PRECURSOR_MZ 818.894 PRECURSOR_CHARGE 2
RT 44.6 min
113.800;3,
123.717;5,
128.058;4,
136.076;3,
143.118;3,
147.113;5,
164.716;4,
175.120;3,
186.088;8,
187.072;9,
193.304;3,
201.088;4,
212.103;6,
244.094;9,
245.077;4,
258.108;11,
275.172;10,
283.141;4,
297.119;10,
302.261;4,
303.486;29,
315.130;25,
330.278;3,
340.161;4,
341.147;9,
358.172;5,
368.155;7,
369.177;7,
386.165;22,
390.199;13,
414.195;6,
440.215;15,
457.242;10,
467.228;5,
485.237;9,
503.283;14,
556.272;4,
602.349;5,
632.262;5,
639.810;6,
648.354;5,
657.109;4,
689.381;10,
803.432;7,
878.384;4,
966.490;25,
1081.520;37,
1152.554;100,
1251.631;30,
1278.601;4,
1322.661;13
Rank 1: AGGEAVADYNSVIDGAK
Match confidence: 99%
Molecular formula: C69H109N19O27
Matched intensity: 74%
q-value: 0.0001
Protein match: Peroxisomal multifunctional enzyme type 2 (Mfe2, Q9VXJ0)
Position in protein: 68-84
Organism: Drosophila melanogaster
Order taken from the database: A1-G3, G15-A16
Explained peaks:
147.113: y1
275.172: y3
390.199: y4
503.283: y5
602.349: y6
689.381: y7
803.432: y8
966.490: y9
1081.520: y10
1152.554: y11
1251.631: y12
1322.661: y13
186.088: b3
315.130: b4
386.165: b5
485.237: b6
556.272: b7
297.119: b4-H2O
368.155: b5-H2O
467.228: b6-H2O
358.172: a5
457.242: a6
187.072: int GE
201.088: int EA
244.094: int GGE
258.108: int GEA
136.076: imm. Y

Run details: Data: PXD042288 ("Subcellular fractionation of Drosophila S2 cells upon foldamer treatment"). Sample organism: Drosophila melanogaster. The study examines how synthetic foldamers that mimic double-stranded DNA affect the chromatin-bound proteome, with a focus on interference with the origin recognition complex. Drosophila cells were grown with 10 µM foldamer or without foldamer for 48 h, then separated into subcellular fractions for proteomic comparison. The sample: material: cultured cells; medium: Schneider's Drosophila medium; time: 48 h. The peptides result from digestion with trypsin. Setup: Q Exactive HF, HCD.